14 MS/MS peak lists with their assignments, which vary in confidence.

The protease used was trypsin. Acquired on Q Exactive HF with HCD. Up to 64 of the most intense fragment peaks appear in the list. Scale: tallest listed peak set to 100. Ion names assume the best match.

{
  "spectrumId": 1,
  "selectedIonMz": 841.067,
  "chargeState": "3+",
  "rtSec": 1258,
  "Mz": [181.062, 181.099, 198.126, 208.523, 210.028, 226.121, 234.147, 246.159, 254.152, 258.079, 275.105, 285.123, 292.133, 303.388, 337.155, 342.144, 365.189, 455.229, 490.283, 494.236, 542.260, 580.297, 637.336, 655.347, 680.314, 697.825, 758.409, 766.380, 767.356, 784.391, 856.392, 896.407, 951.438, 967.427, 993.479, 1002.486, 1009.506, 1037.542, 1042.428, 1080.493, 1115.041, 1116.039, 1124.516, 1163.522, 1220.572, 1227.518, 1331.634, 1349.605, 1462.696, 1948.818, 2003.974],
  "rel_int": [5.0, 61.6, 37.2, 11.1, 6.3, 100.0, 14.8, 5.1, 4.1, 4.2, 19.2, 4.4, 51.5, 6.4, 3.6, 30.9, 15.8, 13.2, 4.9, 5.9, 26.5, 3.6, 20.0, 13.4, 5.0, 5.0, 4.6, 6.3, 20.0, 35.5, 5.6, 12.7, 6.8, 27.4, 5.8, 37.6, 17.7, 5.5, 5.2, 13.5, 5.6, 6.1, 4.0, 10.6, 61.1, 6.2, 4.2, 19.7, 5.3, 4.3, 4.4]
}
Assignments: 234.147 y(2); 365.189 y(3); 494.236 y(4); 680.314 y(5); 767.356 y(6); 967.427 y(8); 1220.572 y(11); 1349.605 y(12); 1462.696 y(13); 2003.974 y(19); 1002.486 y(19)^2; 1115.041 y(21)^2; 292.133 b(2); 993.479 y(19)-H2O^2; 275.105 b(2)-NH3; 254.152 PGV internal; 542.260 PDGSGK internal
Best hit: YQPQPDGSGKIEPGVAESWEMSK picked at isotope +1
Probability: 0.90

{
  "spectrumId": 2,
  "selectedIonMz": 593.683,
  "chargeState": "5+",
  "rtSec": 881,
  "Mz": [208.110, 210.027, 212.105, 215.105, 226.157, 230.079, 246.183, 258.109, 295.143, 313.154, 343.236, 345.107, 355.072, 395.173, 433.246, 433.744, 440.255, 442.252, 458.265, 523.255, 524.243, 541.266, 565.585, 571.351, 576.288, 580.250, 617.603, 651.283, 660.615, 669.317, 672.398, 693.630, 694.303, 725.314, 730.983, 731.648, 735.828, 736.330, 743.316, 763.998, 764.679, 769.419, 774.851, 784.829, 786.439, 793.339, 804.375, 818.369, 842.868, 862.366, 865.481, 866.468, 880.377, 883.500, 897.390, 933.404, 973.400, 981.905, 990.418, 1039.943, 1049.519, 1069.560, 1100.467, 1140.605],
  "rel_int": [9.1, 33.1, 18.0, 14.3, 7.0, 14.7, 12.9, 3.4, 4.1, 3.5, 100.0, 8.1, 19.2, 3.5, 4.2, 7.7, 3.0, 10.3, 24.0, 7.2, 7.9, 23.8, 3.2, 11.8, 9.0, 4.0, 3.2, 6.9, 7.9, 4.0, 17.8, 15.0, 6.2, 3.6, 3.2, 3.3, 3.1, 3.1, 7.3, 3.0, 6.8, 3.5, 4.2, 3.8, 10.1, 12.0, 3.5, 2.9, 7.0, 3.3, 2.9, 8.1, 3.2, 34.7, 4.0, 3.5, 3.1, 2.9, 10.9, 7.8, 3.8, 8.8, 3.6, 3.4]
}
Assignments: 246.183 y(2); 343.236 y(3); 458.265 y(4); 571.351 y(5); 672.398 y(6); 786.439 y(7); 883.500 y(8); 442.252 y(8)^2; 1069.560 y(10); 1140.605 y(11); 215.105 b(2); 842.868 b(15)^2; 1039.943 b(19)^2; 693.630 b(19)^3; 763.998 b(21)^3; 440.255 y(4)-H2O; 769.419 y(7)-NH3; 865.481 y(8)-H2O; 866.468 y(8)-NH3; 433.246 y(8)-H2O^2; 433.744 y(8)-NH3^2; 212.105 PN internal; 226.157 PK internal; 230.079 DN internal; 258.109 EQ internal; 295.143 PNT-H2O internal; 313.154 PNT internal; 345.107 DND internal; 395.173 EQH internal; 541.266 PKDAE internal
Best hit: VDNDSPKDAEQHYNAHAGEPNTLDPVK picked at isotope +3
Probability: 0.90

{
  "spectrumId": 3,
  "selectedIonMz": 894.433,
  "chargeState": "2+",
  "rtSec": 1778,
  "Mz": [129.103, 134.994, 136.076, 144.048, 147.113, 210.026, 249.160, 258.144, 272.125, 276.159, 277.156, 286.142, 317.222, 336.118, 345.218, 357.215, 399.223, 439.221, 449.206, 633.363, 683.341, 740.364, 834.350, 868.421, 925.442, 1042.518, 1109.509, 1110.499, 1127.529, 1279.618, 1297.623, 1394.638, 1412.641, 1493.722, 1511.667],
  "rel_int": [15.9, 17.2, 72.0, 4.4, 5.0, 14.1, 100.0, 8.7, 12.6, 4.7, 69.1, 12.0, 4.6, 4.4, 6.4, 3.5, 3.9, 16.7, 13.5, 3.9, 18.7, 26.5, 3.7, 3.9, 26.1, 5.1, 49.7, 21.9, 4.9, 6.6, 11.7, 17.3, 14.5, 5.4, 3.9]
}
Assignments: 147.113 y(1); 276.159 y(2); 439.221 y(3); 683.341 y(5); 740.364 y(6); 868.421 y(7); 925.442 y(8); 1127.529 y(9); 1297.623 y(11); 1412.641 y(12); 277.156 b(2); 129.103 y(1)-H2O; 258.144 y(2)-H2O; 1109.509 y(9)-H2O; 1110.499 y(9)-NH3; 1279.618 y(11)-H2O; 1394.638 y(12)-H2O; 1493.722 y(13)-H2O; 249.160 a(2); 272.125 VDG internal; 286.142 DGL internal; 136.076 immonium Y
Best hit: YLVDGLW[Oxidation]GQGPFYEK
Probability: 0.90

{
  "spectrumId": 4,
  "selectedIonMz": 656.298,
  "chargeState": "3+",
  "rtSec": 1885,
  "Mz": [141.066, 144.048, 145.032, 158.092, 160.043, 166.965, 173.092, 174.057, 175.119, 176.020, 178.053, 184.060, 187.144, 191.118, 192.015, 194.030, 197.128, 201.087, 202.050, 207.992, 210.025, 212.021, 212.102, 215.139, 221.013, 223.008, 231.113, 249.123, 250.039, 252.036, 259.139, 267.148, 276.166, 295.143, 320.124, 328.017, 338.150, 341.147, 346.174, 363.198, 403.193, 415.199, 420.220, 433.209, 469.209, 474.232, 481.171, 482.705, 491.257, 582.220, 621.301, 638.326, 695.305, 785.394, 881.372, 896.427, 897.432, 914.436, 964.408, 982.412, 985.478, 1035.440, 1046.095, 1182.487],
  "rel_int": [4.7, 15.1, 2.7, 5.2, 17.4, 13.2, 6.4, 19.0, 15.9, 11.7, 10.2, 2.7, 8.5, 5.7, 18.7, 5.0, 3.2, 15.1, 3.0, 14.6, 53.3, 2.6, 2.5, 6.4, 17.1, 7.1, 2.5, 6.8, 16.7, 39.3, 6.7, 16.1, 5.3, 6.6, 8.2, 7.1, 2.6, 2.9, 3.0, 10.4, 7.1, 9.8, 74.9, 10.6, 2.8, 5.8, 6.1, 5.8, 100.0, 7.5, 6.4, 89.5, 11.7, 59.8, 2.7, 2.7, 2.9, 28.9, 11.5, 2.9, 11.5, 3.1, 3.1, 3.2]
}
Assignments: 175.119 y(1); 276.166 y(2); 363.198 y(3); 420.220 y(4); 491.257 y(5); 638.326 y(6); 785.394 y(7); 914.436 y(8); 985.478 y(9); 215.139 b(2); 433.209 b(3); 695.305 b(5); 881.372 b(7); 982.412 b(8); 1182.487 b(10); 158.092 y(1)-NH3; 259.139 y(2)-NH3; 346.174 y(3)-NH3; 403.193 y(4)-NH3; 474.232 y(5)-NH3; 621.301 y(6)-NH3; 896.427 y(8)-H2O; 197.128 b(2)-H2O; 415.199 b(3)-H2O; 964.408 b(8)-H2O; 1035.440 b(9)-H2O; 187.144 a(2); 173.092 TA internal; 201.087 AE internal; 267.148 FF-CO internal; 295.143 FF internal; 320.124 TW[Dioxidation] internal; 481.171 W[Dioxidation]FD internal; 582.220 TW[Dioxidation]FD internal; 897.432 y(8)-H2O isotope
Best hit: LTW[Dioxidation]FDEGTAEFFAGSTR
Probability: 0.90

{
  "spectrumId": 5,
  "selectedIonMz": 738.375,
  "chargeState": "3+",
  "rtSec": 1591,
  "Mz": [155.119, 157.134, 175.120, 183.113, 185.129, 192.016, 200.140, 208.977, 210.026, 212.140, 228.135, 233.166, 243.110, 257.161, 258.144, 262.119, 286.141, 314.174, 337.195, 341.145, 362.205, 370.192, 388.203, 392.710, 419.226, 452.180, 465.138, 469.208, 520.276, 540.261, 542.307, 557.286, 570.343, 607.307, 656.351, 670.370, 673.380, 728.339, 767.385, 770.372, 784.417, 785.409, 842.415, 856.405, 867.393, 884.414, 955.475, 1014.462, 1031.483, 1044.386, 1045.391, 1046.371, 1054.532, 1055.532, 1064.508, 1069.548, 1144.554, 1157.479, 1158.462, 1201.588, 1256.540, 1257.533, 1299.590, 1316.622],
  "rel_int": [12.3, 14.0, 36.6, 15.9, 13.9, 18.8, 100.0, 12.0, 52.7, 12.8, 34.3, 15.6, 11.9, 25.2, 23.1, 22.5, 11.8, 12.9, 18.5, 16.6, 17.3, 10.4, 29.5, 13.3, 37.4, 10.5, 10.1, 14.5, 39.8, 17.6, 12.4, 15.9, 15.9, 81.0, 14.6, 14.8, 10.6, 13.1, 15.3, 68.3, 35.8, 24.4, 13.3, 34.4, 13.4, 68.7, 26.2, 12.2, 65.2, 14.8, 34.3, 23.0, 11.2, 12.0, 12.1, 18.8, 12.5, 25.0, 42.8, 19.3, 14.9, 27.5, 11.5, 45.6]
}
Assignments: 362.205 y(3); 419.226 y(4); 520.276 y(5); 607.307 y(6); 770.372 y(7); 884.414 y(8); 1031.483 y(9); 1201.588 y(11); 1316.622 y(12); 228.135 b(2); 542.307 b(4); 656.351 b(5); 784.417 b(6); 392.710 b(6)^2; 1069.548 b(9); 257.161 y(2)-H2O; 258.144 y(2)-NH3; 867.393 y(8)-NH3; 1014.462 y(9)-NH3; 1299.590 y(12)-NH3; 767.385 b(6)-NH3; 200.140 a(2); 243.110 NQ internal; 262.119 FN internal; 286.141 IN[Deamidated]G internal; 557.286 KWNQ internal
Best hit: NIKWNQIN[Deamidated]GLFNYSTGSQK
Probability: 0.90

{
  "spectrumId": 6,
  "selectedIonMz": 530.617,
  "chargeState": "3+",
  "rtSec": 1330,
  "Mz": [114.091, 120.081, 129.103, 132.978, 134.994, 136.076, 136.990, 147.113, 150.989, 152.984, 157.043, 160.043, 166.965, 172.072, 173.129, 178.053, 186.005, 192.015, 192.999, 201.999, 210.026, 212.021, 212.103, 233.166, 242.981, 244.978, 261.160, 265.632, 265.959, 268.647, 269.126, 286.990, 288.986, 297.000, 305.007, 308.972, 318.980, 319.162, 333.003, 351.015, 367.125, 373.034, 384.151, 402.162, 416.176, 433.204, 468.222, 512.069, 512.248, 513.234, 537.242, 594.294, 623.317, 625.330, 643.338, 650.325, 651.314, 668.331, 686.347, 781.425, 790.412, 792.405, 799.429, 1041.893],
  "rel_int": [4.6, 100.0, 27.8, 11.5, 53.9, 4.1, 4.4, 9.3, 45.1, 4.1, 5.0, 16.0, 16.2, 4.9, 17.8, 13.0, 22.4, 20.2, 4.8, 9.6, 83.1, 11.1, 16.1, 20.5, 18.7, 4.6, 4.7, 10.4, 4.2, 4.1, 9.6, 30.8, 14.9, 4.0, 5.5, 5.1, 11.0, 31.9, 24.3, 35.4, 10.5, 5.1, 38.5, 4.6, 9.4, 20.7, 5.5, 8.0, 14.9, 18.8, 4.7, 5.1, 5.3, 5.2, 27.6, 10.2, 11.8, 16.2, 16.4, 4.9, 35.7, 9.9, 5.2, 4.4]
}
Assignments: 147.113 y(1); 319.162 y(3); 433.204 y(4); 265.632 y(5)^2; 643.338 y(6); 790.412 y(7); 686.347 b(7); 799.429 b(8); 129.103 y(1)-H2O; 416.176 y(4)-NH3; 512.248 y(5)-H2O; 513.234 y(5)-NH3; 625.330 y(6)-H2O; 468.222 b(5)-H2O; 668.331 b(7)-H2O; 781.425 b(8)-H2O; 269.126 PNG internal; 384.151 PNGD internal; 120.081 immonium F
Best hit: EGKNGLSIFLPNGDK picked at isotope +1
Probability: 0.99

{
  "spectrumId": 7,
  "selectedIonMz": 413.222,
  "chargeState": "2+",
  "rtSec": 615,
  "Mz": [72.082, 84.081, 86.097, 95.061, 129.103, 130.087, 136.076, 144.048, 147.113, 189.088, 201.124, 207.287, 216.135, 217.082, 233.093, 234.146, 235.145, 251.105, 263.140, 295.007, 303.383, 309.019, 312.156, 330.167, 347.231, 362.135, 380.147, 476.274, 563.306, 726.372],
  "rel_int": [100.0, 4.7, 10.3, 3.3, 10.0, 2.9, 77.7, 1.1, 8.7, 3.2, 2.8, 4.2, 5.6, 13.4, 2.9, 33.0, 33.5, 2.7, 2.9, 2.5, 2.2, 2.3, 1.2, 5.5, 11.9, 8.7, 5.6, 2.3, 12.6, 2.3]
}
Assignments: 147.113 y(1); 234.146 y(2); 347.231 y(3); 476.274 y(4); 563.306 y(5); 726.372 y(6); 263.140 b(2); 129.103 y(1)-H2O; 130.087 y(1)-NH3; 216.135 y(2)-H2O; 235.145 a(2); 189.088 SE-CO internal; 201.124 IS internal; 217.082 SE internal; 233.093 YS-H2O internal; 251.105 YS internal; 312.156 SEI-H2O internal; 330.167 SEI internal; 362.135 YSE-H2O internal; 380.147 YSE internal; 72.082 immonium V; 84.081 immonium K-NH3; 86.097 immonium L/I; 136.076 immonium Y
Best hit: VYSEISK
Probability: 0.99

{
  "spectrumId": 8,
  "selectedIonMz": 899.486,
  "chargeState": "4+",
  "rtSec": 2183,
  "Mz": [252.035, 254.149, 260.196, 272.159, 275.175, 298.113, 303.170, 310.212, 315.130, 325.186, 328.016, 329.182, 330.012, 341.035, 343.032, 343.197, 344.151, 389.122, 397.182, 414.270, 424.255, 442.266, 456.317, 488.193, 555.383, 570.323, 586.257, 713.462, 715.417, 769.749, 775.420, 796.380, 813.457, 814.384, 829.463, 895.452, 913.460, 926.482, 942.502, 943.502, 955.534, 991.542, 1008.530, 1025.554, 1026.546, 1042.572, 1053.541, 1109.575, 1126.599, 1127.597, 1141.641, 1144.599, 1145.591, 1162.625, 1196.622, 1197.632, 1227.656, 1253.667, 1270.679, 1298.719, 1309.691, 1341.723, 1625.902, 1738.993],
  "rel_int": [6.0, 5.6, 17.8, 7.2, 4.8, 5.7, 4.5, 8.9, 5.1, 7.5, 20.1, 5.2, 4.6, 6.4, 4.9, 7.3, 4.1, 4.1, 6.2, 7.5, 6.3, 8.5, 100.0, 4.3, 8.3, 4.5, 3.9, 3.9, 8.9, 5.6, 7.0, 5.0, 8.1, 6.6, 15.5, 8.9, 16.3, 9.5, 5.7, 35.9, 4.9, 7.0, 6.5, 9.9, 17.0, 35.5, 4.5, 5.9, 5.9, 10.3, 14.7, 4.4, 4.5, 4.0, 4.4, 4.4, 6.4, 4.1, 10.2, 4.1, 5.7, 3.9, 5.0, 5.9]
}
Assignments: 260.196 y(2); 456.317 y(4); 555.383 y(5); 715.417 y(6); 829.463 y(7); 943.502 y(8); 1042.572 y(9); 1141.641 y(10); 1270.679 y(11); 1341.723 y(12); 272.159 b(3); 343.197 b(4); 442.266 b(5); 570.323 b(6); 913.460 b(9); 1026.546 b(10); 1127.597 b(11); 1625.902 b(16); 813.457 b(16)^2; 1738.993 b(17); 955.534 b(19)^2; 1162.625 b(24)^2; 926.482 y(8)-NH3; 1025.554 y(9)-NH3; 1253.667 y(11)-NH3; 254.149 b(3)-H2O; 325.186 b(4)-H2O; 424.255 b(5)-H2O; 796.380 b(8)-H2O; 895.452 b(9)-H2O; 1008.530 b(10)-H2O; 1109.575 b(11)-H2O; 1196.622 b(12)-H2O; 1309.691 b(13)-H2O; 414.270 a(5); 310.212 PVL internal; 315.130 NAE internal; 329.182 GTAV internal; 389.122 NNC[Carbamidomethyl] internal; 488.193 VNNC[Carbamidomethyl] internal; 1197.632 b(12)-H2O isotope
Best hit: LGTAVQDEVITSLGKLIGNASANAEVVNNC[Carbamidomethyl]VPVLK picked at isotope +1
Probability: 0.95

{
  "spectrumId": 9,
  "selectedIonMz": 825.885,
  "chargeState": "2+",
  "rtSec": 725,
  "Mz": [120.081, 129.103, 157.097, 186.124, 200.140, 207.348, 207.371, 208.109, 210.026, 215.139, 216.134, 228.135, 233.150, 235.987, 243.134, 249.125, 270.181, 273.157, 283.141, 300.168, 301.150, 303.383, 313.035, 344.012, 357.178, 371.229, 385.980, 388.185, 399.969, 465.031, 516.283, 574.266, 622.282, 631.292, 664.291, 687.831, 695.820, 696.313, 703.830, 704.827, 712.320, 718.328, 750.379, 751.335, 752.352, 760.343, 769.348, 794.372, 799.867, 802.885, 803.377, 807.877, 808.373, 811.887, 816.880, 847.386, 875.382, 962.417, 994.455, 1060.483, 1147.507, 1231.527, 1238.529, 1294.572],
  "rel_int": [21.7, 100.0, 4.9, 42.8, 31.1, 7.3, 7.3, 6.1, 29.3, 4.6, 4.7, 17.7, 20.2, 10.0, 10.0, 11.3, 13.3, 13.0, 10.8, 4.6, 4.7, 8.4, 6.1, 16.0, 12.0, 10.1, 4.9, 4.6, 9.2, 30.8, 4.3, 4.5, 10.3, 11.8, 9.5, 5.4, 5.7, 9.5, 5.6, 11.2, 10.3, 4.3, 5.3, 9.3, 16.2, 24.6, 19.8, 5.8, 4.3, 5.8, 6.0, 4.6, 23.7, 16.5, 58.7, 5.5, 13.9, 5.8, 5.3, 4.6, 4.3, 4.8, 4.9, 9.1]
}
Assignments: no assignments
Best hit: no reliable match

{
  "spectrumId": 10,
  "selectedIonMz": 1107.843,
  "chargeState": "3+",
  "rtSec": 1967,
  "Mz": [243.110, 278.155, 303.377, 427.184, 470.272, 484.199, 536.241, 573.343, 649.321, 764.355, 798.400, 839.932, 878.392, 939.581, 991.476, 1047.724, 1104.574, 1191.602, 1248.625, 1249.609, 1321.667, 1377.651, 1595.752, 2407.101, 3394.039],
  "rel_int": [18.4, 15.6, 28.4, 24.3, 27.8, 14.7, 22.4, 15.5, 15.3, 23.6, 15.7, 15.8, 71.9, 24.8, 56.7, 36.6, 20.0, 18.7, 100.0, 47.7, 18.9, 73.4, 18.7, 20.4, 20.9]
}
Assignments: 278.155 y(2); 536.241 y(4); 649.321 y(5); 764.355 y(6); 878.392 y(7); 991.476 y(8); 1104.574 y(9); 1191.602 y(10); 1248.625 y(11); 1377.651 y(12); 243.110 b(2); 470.272 b(4)
Best hit: NQKVTIMYYC[Carbamidomethyl]DADNNLEGSLLNDIEEMK picked at isotope +1
Probability: 0.80
Alternatives: NQKVTIMYYC[Carbamidomethyl]DADN[Deamidated]NLEGSLLNDIEEMK (confidence 0.05); none of these (confidence 0.15)

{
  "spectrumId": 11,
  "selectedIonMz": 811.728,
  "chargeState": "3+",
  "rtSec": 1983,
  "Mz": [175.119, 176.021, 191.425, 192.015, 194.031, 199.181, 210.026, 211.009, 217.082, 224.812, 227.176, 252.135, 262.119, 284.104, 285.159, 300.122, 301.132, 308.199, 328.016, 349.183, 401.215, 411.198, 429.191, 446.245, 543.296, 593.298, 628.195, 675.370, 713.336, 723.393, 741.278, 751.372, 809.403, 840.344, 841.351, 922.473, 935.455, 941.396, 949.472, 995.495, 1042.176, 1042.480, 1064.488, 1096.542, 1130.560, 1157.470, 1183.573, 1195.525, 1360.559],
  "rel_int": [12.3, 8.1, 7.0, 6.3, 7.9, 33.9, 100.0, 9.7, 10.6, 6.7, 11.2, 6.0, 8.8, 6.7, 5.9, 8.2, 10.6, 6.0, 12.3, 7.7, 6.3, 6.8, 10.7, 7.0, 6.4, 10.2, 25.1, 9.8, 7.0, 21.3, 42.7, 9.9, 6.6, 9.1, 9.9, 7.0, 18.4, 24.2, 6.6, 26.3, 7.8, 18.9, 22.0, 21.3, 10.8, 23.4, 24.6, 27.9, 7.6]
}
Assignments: no assignments
Best hit: no reliable match

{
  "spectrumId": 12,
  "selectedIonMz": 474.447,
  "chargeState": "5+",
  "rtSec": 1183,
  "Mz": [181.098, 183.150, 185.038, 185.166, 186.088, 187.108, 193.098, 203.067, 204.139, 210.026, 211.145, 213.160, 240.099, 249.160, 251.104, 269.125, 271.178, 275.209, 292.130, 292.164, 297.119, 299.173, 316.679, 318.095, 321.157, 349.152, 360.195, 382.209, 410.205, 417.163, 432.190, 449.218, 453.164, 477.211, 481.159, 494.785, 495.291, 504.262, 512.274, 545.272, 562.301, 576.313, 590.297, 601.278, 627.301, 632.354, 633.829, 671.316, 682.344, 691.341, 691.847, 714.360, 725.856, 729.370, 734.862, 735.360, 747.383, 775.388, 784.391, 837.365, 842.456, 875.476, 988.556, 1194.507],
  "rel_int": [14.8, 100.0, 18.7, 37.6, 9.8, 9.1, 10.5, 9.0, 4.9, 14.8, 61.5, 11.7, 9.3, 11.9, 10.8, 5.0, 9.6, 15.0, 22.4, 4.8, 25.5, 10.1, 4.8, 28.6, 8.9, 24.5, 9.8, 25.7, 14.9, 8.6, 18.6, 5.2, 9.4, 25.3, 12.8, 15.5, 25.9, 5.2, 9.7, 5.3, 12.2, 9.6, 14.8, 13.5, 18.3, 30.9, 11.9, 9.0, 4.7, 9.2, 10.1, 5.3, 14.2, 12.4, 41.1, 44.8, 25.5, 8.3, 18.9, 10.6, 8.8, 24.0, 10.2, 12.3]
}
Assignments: 275.209 y(2); 495.291 y(4); 632.354 y(5); 316.679 y(5)^2; 747.383 y(6); 875.476 y(7); 988.556 y(8); 494.785 y(8)^2; 576.313 y(9)^2; 633.829 y(10)^2; 691.341 y(11)^2; 734.862 y(12)^2; 784.391 y(13)^2; 292.130 b(2); 349.152 b(3); 477.211 b(5); 590.297 b(6); 729.370 y(6)-H2O; 682.344 y(11)-H2O^2; 725.856 y(12)-H2O^2; 775.388 y(13)-H2O^2; 321.157 a(3); 449.218 a(5); 562.301 a(6); 186.088 GAG internal; 299.173 GAGI internal; 318.095 SDD internal; 417.163 VSDD internal; 481.159 SDDY internal; 512.274 PLVSD internal; 627.301 PLVSDD internal; 691.847 y(11)^2 isotope; 735.360 y(12)^2 isotope
Best hit: YQGAGIPLVSDDYLKDHGYKK picked at isotope +1
Probability: 0.99

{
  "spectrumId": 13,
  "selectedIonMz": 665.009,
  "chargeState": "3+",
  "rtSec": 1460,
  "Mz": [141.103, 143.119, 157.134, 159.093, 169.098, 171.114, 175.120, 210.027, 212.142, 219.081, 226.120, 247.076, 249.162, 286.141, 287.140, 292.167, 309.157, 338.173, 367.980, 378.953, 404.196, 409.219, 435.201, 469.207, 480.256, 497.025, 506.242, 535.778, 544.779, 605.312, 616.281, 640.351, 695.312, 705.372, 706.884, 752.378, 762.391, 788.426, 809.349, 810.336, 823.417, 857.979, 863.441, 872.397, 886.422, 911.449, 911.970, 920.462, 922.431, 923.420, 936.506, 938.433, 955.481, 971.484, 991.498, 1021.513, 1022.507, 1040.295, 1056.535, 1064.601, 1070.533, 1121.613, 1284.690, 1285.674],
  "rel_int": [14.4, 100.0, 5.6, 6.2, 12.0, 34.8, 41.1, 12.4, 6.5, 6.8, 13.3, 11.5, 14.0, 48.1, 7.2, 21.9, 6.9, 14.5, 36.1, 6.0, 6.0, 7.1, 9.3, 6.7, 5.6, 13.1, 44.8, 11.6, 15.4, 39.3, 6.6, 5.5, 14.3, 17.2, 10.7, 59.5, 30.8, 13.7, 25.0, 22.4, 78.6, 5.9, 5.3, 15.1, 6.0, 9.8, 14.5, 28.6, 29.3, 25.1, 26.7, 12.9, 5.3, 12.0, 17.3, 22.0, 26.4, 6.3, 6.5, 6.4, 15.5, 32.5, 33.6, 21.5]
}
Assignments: 175.120 y(1); 435.201 y(3); 506.242 y(4); 605.312 y(5); 752.378 y(6); 823.417 y(7); 936.506 y(8); 1064.601 y(9); 1121.613 y(10); 1284.690 y(11); 706.884 y(12)^2; 788.426 y(13)^2; 911.449 y(15)^2; 171.114 b(2); 286.141 b(3); 1056.535 b(9); 287.140 y(2)-NH3; 143.119 a(2); 219.081 DM-CO internal; 247.076 DM internal; 292.167 YK internal
Best hit: AVDMYKYGKIAFVAMER picked at isotope +1
Probability: 0.99

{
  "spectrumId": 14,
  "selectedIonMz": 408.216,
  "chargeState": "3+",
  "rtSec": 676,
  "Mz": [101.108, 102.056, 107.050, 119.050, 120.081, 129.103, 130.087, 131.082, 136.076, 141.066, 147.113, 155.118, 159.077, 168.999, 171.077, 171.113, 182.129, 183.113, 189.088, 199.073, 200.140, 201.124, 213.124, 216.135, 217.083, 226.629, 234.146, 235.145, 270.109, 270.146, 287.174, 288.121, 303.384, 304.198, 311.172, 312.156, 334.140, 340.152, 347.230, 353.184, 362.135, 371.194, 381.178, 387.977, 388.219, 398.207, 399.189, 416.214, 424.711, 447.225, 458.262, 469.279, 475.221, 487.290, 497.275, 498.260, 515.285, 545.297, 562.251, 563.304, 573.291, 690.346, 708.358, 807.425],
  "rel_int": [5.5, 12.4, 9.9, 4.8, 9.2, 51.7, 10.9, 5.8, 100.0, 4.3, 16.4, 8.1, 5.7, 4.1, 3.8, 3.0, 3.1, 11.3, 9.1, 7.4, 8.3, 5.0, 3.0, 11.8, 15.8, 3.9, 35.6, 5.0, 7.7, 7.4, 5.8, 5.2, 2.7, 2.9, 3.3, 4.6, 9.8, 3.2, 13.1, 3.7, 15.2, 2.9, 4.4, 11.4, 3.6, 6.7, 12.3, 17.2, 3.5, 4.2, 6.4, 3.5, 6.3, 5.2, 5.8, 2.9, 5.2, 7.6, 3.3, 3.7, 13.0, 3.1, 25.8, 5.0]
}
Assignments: 147.113 y(1); 234.146 y(2); 347.230 y(3); 458.262 y(4); 545.297 y(5); 708.358 y(6); 807.425 y(7); 200.140 b(2); 287.174 b(3); 416.214 b(4); 515.285 b(5); 129.103 y(1)-H2O; 130.087 y(1)-NH3; 216.135 y(2)-H2O; 690.346 y(6)-H2O; 182.129 b(2)-H2O; 183.113 b(2)-NH3; 270.146 b(3)-NH3; 398.207 b(4)-H2O; 399.189 b(4)-NH3; 497.275 b(5)-H2O; 498.260 b(5)-NH3; 101.108 a(1); 388.219 a(4); 487.290 a(5); 131.082 AS-CO internal; 141.066 AS-H2O internal; 159.077 AS internal; 171.077 SE[Dehydrated]-CO internal; 189.088 SE-CO internal; 199.073 SE[Dehydrated] internal; 201.124 IS internal; 217.083 SE internal; 270.109 ASE-H2O internal; 288.121 ASE internal; 312.156 SE[Dehydrated]I internal; 362.135 YSE[Dehydrated] internal; 475.221 YSE[Dehydrated]I internal; 102.056 immonium E; 136.076 immonium Y
Best hit: KASEVYSE[Dehydrated]ISK
Probability: 0.60
Alternatives: KASEVYS[Dehydrated]EISK (confidence 0.30)